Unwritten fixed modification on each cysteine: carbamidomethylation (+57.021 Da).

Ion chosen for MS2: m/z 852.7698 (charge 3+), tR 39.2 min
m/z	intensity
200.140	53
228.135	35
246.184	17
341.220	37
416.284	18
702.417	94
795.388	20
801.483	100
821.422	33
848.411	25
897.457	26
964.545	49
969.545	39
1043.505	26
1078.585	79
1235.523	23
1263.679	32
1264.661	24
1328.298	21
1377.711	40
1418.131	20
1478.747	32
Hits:
1. NLLTSESVAYTNGQNYVNATGLVK, almost certain
Modified residues: none
Formula: C111H178N30O39
Calculated mass: 2555.2867 Da
Matched intensity: 80%
Backbone bonds with an ion: 12 of 23
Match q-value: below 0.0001
Annotation:
246.184 y2
416.284 y4
702.417 y7
801.483 y8
964.545 y9
1078.585 y10
1263.679 y12
1377.711 y13
1478.747 y14
821.422 y15++
228.135 b2
341.220 b3
848.411 y16-NH3++
897.457 b9-H2O
200.140 a2

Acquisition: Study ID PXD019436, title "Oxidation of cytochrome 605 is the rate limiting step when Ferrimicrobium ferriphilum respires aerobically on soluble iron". The sample is from Ferrimicrobium acidiphilum DSM 19497. Sample details: strain: DSM 19497; material: cells. The protease used was trypsin. Data were collected with HCD fragmentation on Orbitrap Fusion.